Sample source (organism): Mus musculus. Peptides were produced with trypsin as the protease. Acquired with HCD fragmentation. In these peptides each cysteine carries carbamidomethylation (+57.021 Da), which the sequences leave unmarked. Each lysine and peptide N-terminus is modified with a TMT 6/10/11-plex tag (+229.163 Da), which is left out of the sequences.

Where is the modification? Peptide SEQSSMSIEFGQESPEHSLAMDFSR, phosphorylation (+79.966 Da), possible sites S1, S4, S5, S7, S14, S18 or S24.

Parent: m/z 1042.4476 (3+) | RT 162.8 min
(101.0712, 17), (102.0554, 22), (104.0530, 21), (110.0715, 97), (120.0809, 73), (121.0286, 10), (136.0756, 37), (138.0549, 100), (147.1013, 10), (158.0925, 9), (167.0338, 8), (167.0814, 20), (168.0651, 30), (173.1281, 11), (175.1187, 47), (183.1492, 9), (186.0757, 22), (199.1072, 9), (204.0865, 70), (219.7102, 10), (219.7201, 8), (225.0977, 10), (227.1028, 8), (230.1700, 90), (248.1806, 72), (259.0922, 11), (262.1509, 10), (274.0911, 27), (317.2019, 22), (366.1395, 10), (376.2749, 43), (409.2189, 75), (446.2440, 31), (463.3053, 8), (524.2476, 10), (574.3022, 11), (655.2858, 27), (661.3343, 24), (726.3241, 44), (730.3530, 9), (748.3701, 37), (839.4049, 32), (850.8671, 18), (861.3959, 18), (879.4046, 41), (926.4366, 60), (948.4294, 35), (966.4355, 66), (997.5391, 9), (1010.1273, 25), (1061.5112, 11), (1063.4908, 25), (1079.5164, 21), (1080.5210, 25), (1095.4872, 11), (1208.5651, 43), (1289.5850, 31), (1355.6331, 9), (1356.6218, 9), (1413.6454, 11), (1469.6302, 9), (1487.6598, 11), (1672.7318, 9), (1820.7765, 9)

With the modification on S14 there is a fit to y8 at 926.4366, y9 at 1063.4908 and y11 at 1289.5850; with it on S18 there is not. Evidence: b7 at 966.4355, b8 at 1079.5164 and b9 at 1208.5651. Fits S14. Does not fit S7. S14 fits b6 at 879.4046, b7 at 966.4355 and b9 at 1208.5651; the alternative, S5, fails to. It sits on S14: SEQSSMSIEFGQES[Phospho]PEHSLAMDFSR.

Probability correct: 0.90
Peaks accounted for:
- H immonium, 110.0715
- whole tag, 230.1700
- y3, 409.2189
- F immonium, 120.0809
- b7, 966.4355
- y8, 926.4366
- y1, 175.1187
- y6, 726.3241
- b9, 1208.5651
- b6, 879.4046
- b5, 748.3701
- b7-H2O, 948.4294
- y7, 839.4049
- b2, 446.2440
- y11, 1289.5850
- y5, 655.2858
- b8 isotope, 1080.5210
- y9, 1063.4908
- b4, 661.3343
- E immonium, 102.0554
- b1, 317.2019
- b8, 1079.5164
- M immonium, 104.0530
- b6-H2O, 861.3959
- Q immonium, 101.0712
- y13-H3PO4, 1487.6598
- b3, 574.3022
- b8-H2O, 1061.5112
- y4, 524.2476
- int HS, 225.0977
- y2, 262.1509
- b5-H2O, 730.3530
- b10, 1355.6331
- int PE-CO, 199.1072
- y15-H3PO4, 1672.7318
- y1-NH3, 158.0925
- int PE, 227.1028